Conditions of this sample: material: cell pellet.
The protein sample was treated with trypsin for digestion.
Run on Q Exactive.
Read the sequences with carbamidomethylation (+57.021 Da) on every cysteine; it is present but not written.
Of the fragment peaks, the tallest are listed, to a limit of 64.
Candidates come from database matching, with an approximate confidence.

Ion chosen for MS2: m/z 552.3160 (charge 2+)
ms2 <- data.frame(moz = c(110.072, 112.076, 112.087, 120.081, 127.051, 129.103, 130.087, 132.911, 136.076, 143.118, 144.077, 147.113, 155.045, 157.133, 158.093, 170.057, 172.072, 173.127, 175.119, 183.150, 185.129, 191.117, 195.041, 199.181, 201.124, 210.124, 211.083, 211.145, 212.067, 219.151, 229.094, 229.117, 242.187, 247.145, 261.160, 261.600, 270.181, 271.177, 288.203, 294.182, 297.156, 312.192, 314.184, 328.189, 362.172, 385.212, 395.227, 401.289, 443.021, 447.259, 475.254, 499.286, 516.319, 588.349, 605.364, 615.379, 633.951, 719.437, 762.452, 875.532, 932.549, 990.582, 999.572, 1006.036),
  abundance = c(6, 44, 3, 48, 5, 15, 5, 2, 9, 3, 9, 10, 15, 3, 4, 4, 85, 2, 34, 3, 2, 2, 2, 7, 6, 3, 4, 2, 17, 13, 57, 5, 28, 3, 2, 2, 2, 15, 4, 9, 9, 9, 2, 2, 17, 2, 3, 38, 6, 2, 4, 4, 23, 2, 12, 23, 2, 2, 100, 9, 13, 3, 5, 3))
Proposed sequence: NGGIFVDIIR (confidence 0.99)
PTMs: none
Monoisotopic mass: 1102.6135 Da
Precursor mass error: +3.6 ppm
Share of listed intensity explained: 71%
Bond coverage: 8 of 9
Protein: Tyrosine phenol-lyase (tpl, A0A0B7GY79)
Protein positions: 139-148
Assignments:
- y1, 175.119
- y2, 288.203
- y3, 401.289
- y4, 516.319
- y5, 615.379
- y6, 762.452
- y7, 875.532
- y8, 932.549
- b2, 172.072
- b3, 229.094
- y1-NH3, 158.093
- y2-NH3, 271.177
- y4-NH3, 499.286
- b2-NH3, 155.045
- b3-H2O, 211.083
- b3-NH3, 212.067
- a2, 144.077
- internal-DI-CO, 201.124
- internal-FV-CO, 219.151
- internal-DI, 229.117
- internal-FV, 247.145
- internal-IF, 261.160
- internal-VDI, 328.189
- internal-FVD, 362.172
- internal-IFVD, 475.254
- immonium R-NH3, 112.087
- immonium F, 120.081